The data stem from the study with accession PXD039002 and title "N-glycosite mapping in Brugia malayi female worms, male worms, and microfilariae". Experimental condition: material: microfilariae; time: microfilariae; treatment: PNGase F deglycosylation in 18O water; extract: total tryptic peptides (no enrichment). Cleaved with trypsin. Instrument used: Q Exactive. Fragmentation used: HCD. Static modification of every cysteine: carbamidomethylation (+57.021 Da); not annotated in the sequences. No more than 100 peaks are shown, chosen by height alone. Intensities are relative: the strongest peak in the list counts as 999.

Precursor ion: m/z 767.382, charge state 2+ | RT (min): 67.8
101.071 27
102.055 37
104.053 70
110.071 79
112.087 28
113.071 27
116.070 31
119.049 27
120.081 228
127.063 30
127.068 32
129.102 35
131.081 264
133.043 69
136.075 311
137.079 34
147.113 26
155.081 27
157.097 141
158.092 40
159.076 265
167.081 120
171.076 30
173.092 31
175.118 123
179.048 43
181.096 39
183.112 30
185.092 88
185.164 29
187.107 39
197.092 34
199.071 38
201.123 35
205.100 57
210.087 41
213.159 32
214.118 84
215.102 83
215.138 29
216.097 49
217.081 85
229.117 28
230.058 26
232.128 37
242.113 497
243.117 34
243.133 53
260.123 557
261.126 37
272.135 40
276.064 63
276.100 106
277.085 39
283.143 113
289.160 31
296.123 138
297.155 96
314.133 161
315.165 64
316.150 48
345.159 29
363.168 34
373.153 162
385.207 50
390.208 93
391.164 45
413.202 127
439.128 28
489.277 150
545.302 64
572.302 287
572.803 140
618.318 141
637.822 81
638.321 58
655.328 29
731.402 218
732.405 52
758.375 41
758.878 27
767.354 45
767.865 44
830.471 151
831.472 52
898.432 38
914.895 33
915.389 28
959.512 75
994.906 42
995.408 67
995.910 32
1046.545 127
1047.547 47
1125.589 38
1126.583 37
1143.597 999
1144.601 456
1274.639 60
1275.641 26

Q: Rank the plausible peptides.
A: SATMPSEVLEVTNR - 99%

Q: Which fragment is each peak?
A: 102.055 imm. E, 104.053 imm. M, 112.087 imm. R-NH3, 131.081 a2, 155.081 internal AT-H2O, 157.097 internal PS-CO, 158.092 y1-NH3, 159.076 b2, 167.081 internal PS-H2O, 173.092 internal AT, 175.118 y1, 183.112 internal VT-H2O, 185.092 internal PS, 185.164 internal VL-CO, 199.071 internal SE-H2O, 201.123 internal VT, 213.159 internal VL, 215.138 internal LE-CO, 216.097 internal TN, 217.081 internal SE, 229.117 internal EV, 232.128 a3, 242.113 b3-H2O, 243.117 b3-H2O 13C, 243.133 internal LE, 260.123 b3, 261.126 b3 13C, 272.135 y2-NH3, 289.160 y2, 296.123 internal PSE-H2O, 297.155 internal VTN-H2O, 314.133 internal PSE, 315.165 internal VTN, 316.150 internal SEV, 363.168 a4, 373.153 b4-H2O, 390.208 y3, 391.164 b4, 413.202 internal PSEV, 489.277 y4, 572.302 y10++, 572.803 y10++ 13C, 618.318 y5, 637.822 y11++, 638.321 y11++ 13C, 655.328 internal PSEVLE, 731.402 y6, 732.405 y6 13C, 758.375 parent-H2O++, 758.878 parent-H2O++ 13C, 830.471 y7, 831.472 y7 13C, 898.432 b9-H2O, 959.512 y8, 1046.545 y9, 1047.547 y9 13C, 1125.589 y10-H2O, 1126.583 y10-H2O 13C, 1143.597 y10, 1144.601 y10 13C, 1274.639 y11, 1275.641 y11 13C

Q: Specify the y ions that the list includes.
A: y1, y2, y3, y4, y5, y6, y7, y8, y9, y10 and y11.

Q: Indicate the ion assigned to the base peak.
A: You are looking at y10 at m/z 1143.597, which corresponds to the last 10 residues (PSEVLEVTNR), charge 1+.